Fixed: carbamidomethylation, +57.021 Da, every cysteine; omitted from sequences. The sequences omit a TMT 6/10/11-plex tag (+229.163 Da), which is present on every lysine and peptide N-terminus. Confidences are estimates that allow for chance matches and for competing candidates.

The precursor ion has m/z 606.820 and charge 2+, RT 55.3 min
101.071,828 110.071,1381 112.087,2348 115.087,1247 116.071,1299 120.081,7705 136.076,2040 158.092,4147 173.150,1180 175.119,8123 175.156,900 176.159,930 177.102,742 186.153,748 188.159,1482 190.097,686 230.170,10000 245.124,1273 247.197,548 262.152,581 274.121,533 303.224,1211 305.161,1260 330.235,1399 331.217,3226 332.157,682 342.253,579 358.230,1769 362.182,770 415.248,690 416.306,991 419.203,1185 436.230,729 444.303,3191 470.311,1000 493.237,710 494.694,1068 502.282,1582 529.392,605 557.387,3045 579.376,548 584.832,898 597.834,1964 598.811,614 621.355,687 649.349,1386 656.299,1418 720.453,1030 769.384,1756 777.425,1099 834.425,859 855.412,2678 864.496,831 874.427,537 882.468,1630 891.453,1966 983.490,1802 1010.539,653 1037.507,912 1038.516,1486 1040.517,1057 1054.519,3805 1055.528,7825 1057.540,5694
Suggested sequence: QGSFQGGFR [high]
Monoisotopic mass: 1211.6250 Da; Share of listed intensity explained: 44%; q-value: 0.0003; Observed mass: 1211.625 Da
Ion assignments: 230.170 [tag ion] | 175.119 [y1] | 120.081 [immonium F] | 158.092 [y1-NH3] | 855.412 [y8] | 112.087 [immonium R-NH3] | 891.453 [b7] | 358.230 [b1] | 502.282 [b3] | 1038.516 [b8] | 330.235 [a1] | 649.349 [b4] | 305.161 [y2-NH3] | 419.203 [y4-NH3] | 834.425 [b6] | 101.071 [immonium Q] | 362.182 [y3-NH3] | 436.230 [y4] | 415.248 [b2] | 621.355 [a4] | 874.427 [b7-NH3]

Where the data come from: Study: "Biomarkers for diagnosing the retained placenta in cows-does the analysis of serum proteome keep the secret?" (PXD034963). In terms of species, the sample is from Bos taurus. Recorded for this sample: material: serum; time: 12-24 h after calving; mixed groups: retained placenta and physiologic puerperium samples plus pooled internal standard. The protein sample was treated with trypsin for digestion. Analysis was carried out on Q Exactive.